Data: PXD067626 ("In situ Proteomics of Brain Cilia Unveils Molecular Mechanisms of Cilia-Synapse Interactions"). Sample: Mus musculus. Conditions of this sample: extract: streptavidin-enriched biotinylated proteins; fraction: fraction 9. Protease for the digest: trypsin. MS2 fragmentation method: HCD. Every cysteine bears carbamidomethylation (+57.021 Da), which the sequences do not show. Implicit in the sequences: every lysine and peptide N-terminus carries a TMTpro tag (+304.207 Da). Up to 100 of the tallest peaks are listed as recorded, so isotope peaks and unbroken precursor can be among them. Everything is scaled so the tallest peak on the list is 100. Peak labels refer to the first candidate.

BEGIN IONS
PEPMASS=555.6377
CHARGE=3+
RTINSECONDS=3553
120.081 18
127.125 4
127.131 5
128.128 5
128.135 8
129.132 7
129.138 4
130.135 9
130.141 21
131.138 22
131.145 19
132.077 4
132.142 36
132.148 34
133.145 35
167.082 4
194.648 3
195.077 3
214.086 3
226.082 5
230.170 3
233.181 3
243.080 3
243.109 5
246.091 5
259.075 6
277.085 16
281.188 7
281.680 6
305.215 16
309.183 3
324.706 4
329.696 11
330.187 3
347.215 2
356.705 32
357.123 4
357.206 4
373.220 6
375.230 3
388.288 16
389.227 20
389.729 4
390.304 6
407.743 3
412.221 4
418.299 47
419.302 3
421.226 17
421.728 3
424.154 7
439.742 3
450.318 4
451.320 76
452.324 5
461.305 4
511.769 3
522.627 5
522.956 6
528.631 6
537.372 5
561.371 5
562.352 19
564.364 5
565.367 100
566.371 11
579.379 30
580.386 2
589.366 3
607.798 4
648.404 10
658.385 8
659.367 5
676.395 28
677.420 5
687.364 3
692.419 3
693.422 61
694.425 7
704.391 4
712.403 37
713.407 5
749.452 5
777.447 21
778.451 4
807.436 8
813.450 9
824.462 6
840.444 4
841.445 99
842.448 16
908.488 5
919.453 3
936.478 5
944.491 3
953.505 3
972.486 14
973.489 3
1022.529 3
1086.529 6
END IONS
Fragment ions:
m/z 451.32: y1
m/z 579.38: y2
m/z 693.42: y3
m/z 347.22: y3++
m/z 824.46: y4
m/z 953.51: y5
m/z 418.30: b1
m/z 565.37: b2
m/z 712.40: b3
m/z 841.45: b4
m/z 972.49: b5
m/z 1086.53: b6
m/z 561.37: y2-H2O
m/z 562.35: y2-NH3
m/z 281.68: y2-NH3++
m/z 676.40: y3-NH3
m/z 807.44: y4-NH3
m/z 936.48: y5-NH3
m/z 648.40: b3-CH4SO
m/z 777.45: b4-CH4SO
m/z 908.49: b5-CH4SO
m/z 1022.53: b6-CH4SO
m/z 390.30: a1
m/z 537.37: a2
m/z 813.45: a4
m/z 944.49: a5
m/z 243.11: NQ internal
m/z 246.09: MN internal
m/z 259.08: M(+15.99)E-H2O internal
m/z 277.09: M(+15.99)E internal
m/z 424.15: FM(+15.99)E internal
m/z 120.08: imm. F
m/z 305.22: intact tag
m/z 127.13: reporter ion
m/z 127.13: reporter ion
m/z 128.13: reporter ion
m/z 128.14: reporter ion
m/z 129.13: reporter ion
m/z 129.14: reporter ion
m/z 130.14: reporter ion
m/z 130.14: reporter ion
m/z 131.14: reporter ion
m/z 131.15: reporter ion
m/z 132.14: reporter ion
m/z 132.15: reporter ion
m/z 133.15: reporter ion
m/z 419.30: b1 iso1
m/z 452.32: y1 iso1
m/z 566.37: b2 iso1
m/z 580.39: y2 iso1
m/z 694.43: y3 iso1
m/z 713.41: b3 iso1
m/z 778.45: b4-CH4SO iso1
m/z 842.45: b4 iso1
m/z 973.49: b5 iso1
Top candidate: LFM(+15.99)EMNQK (confidence 0.99)
Chemical formula: C61[13C]14H123N13[15N]4O20S2; Calculated mass: 1663.8923 Da; Precursor error: -0.6 ppm; Cleavages seen: 7 of 7